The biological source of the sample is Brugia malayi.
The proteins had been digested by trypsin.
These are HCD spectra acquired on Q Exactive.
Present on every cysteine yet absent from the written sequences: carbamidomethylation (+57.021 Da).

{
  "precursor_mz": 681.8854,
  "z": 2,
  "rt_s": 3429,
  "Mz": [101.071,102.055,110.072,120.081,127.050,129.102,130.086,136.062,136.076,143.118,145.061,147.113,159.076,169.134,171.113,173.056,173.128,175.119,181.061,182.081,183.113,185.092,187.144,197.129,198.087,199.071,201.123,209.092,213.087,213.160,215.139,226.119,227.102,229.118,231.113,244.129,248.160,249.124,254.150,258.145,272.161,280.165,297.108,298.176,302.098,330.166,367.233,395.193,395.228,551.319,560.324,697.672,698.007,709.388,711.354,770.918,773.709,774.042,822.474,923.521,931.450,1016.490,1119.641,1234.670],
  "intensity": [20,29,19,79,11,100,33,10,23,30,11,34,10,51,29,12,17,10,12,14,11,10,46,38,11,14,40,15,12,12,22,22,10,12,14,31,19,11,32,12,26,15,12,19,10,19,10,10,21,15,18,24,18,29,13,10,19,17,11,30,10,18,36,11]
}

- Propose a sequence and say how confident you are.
  #1 KDPVTIGTGVFTK | 0.99

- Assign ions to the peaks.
  120.08 immonium F; 129.10 y(1)-H2O; 130.09 y(1)-NH3; 147.11 y(1); 226.12 b(2)-H2O; 227.10 b(2)-NH3; 244.13 b(2); 248.16 y(2); 254.15 int(TIG-H2O); 258.15 int(TGV); 272.16 int(TIG); 280.17 int(PVT-H2O); 298.18 int(PVT); 395.23 y(3); 551.32 y(5); 560.32 y(11)^2+; 709.39 y(7); 822.47 y(8); 923.52 y(9); 1119.64 y(11); 1234.67 y(12)

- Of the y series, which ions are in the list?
  y1, y2, y3, y5, y7, y8, y9, y11 and y12.